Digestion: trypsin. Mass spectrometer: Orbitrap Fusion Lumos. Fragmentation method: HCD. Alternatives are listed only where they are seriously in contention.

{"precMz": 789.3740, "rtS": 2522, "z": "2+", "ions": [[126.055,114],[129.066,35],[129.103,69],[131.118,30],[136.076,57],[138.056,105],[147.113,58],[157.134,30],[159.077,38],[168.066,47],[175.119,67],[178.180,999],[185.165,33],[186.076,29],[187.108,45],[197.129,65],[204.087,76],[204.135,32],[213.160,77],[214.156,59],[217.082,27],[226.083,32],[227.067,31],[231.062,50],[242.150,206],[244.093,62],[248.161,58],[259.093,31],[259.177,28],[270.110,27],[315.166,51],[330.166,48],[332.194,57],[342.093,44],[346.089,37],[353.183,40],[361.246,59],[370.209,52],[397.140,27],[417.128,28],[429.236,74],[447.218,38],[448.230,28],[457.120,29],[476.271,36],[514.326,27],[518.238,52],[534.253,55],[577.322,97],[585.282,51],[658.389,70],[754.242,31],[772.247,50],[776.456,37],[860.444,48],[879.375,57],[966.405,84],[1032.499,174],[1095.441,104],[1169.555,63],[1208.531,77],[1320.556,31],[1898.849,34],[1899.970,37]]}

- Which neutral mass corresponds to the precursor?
  M = (m/z − 1.00728) × 2 = 1576.733 Da.

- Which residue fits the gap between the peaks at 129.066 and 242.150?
  Observed difference: 113.084. Matching residue: leucine or isoleucine (L/I). Residue mass: 113.084.

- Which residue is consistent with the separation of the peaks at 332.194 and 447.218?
  They sit 115.024 apart, and that matches aspartate (D) (residue mass 115.027).

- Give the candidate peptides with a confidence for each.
  * GALQIESSEESDQGK [0.99]

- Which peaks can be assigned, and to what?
  * 129.066 = b2
* 129.103 = y1-H2O
* 147.113 = y1
* 187.108 = y2-NH3
* 204.135 = y2
* 214.156 = a3
* 242.150 = b3
* 315.166 = y3-NH3
* 330.166 = internal IES
* 332.194 = y3
* 353.183 = b4-NH3
* 370.209 = b4
* 447.218 = y4
* 534.253 = y5
* 879.375 = y8
* 966.405 = y9
* 1095.441 = y10
* 1208.531 = y11

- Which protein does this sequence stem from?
  Receptor-type tyrosine-protein phosphatase F (PTPRF, P10586, Homo sapiens), residues 190 to 204; number of other genes with the same peptide: 2.